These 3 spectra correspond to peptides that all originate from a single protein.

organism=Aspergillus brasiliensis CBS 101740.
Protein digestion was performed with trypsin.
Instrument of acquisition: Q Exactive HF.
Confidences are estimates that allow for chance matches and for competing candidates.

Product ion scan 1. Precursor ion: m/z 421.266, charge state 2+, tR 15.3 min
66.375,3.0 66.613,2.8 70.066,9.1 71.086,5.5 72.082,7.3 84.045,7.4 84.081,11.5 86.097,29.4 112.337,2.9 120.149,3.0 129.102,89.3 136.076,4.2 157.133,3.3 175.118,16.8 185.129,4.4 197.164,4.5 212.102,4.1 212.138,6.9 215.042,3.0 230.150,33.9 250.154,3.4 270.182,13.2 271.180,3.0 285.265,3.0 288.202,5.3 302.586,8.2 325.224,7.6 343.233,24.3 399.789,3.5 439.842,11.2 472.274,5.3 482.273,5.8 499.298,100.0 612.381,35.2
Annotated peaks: y1 +R = 175.118, y2 +I = 288.202, y4 +PN = 499.298, y4^2+ = 250.154, y5 +I = 612.381, b2 +TK = 230.150, b3 +I = 343.233, y4-NH3 = 482.273, b2-H2O = 212.138, b3-H2O = 325.224, internal PN = 212.102, imm. P = 70.066, imm. K-NH3 = 84.081, imm. L/I = 86.097
Leading candidate: TKIPNIR
Posterior probability: 0.95

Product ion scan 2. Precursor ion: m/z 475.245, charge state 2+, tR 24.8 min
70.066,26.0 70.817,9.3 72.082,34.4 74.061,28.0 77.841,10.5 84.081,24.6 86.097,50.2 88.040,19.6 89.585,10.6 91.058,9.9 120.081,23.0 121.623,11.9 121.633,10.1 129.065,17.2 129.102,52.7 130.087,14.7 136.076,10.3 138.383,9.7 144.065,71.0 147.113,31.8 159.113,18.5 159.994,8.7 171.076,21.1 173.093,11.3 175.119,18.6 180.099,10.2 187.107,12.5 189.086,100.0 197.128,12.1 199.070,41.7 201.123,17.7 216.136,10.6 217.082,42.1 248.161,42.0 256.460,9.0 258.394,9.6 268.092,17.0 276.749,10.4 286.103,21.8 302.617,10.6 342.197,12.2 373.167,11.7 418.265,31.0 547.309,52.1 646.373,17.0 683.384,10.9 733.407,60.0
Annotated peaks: y1 +K = 147.113, y2 +T = 248.161, y4 +GL = 418.265, y5 +E = 547.309, y6 +V = 646.373, y7 +S = 733.407, b2 +DT = 217.082, y1-H2O = 129.102, y1-NH3 = 130.087, y4-NH3^2+ = 201.123, b2-H2O = 199.070, b3-H2O = 286.103, a1 = 88.040, a2 = 189.086, internal SV-CO = 159.113, internal SV = 187.107, imm. V = 72.082, imm. T = 74.061, imm. K-NH3 = 84.081, imm. L/I = 86.097
Leading candidate: DTSVEGLTK
Posterior probability: 0.99

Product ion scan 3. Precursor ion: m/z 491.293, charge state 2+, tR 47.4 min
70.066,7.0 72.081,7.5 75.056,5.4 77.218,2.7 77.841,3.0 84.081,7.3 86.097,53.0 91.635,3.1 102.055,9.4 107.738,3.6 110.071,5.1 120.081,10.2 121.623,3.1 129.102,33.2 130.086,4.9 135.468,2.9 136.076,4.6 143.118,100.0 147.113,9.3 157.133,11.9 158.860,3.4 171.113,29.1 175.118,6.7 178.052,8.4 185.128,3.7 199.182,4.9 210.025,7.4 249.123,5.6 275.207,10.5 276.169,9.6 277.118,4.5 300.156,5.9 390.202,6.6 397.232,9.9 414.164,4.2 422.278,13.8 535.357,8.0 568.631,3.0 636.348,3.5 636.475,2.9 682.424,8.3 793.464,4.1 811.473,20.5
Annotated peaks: y1 +K = 147.113, y2 +K = 275.207, y3 +F = 422.278, y4 +L = 535.357, y5 +F = 682.424, y6 +E = 811.473, b2 +GI = 171.113, b3 +E = 300.156, y1-H2O = 129.102, y1-NH3 = 130.086, y6-H2O = 793.464, y6-H2O^2+ = 397.232, a2 = 143.118, internal EF-CO = 249.123, internal FK = 276.169, internal EF = 277.118, internal IEF = 390.202, imm. K-NH3 = 84.081, imm. L/I = 86.097, imm. E = 102.055, imm. F = 120.081
Leading candidate: GIEFLFKK
Posterior probability: 0.99

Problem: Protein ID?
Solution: Dihydrolipoyl dehydrogenase (ASPBRDRAFT_195411, A0A1L9UMB4).

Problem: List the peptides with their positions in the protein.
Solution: DTSVEGLTK (135-143), GIEFLFKK (144-151), TKIPNIR (351-357).

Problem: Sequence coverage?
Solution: Of 514 residues, they cover 24 (5%).